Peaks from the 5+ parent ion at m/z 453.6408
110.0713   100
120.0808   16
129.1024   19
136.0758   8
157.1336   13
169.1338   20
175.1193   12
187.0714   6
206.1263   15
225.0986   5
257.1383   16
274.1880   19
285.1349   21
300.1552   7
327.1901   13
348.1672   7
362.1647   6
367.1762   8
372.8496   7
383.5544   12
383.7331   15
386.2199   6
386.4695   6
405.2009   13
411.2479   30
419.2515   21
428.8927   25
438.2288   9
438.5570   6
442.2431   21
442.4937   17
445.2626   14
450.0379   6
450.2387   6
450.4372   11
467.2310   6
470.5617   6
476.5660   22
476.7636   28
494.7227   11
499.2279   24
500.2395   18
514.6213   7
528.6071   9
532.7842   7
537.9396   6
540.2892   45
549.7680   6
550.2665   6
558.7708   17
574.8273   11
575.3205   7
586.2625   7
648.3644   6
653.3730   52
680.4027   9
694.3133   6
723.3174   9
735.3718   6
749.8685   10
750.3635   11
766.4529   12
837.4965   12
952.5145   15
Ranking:
1. HFVDSHHQKPVN[+0.9840]AIIEHVR 99%
Molecular formula: C101H154N32O28 | Precursor error: +2.9 ppm | Backbone bonds with an ion: 15 of 18 | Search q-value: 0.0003 | From protein: Staphylococcal nuclease domain-containing protein 1 (Snd1, Q78PY7) | Residues: 185-203 | Species: Mus musculus | Precursor neutral mass: 2263.168 Da | Stretches of unproven order: H1-F2, V3-D4, H7-Q8
Peak labels: y1 at 175.1193, y2 at 274.1880, y3 at 411.2479, y3^2+ at 206.1263, y4 at 540.2892, y5 at 653.3730, y5^2+ at 327.1901, y6 at 766.4529, y6^2+ at 383.7331, y7 at 837.4965, y7^2+ at 419.2515, y8 at 952.5145, y8^2+ at 476.7636, y10^2+ at 574.8273, y10^3+ at 383.5544, y13^3+ at 514.6213, b2 at 285.1349, b4 at 499.2279, b5 at 586.2625, b6 at 723.3174, b6^2+ at 362.1647, b8^2+ at 494.7227, b9^2+ at 558.7708, b9^3+ at 372.8496, b10^3+ at 405.2009, b11^3+ at 438.2288, b12^3+ at 476.5660, b13^2+ at 749.8685, b13^3+ at 500.2395, b14^3+ at 537.9396, b9-H2O^2+ at 549.7680, a2 at 257.1383, precursor-H2O^5+ at 450.0379, precursor-NH3^5+ at 450.2387, int. N[+0.9840]A at 187.0714, int. SH at 225.0986, int. N[+0.9840]AI at 300.1552, immonium H at 110.0713, immonium F at 120.0808, precursor-NH3^5+ isotope at 450.4372, b9-H2O^2+ isotope at 550.2665, b13^2+ isotope at 750.3635

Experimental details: Taxon: Mus musculus. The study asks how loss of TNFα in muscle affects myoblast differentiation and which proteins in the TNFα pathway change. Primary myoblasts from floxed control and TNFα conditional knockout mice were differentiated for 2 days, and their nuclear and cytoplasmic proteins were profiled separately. Recorded for this sample: material: primary myoblasts; genotype: floxed control (Tnf flox); time: 2 days differentiation; extract: nuclear protein fraction. Enzyme: trypsin. Acquisition details: instrument Orbitrap Exploris 480, fragmentation HCD.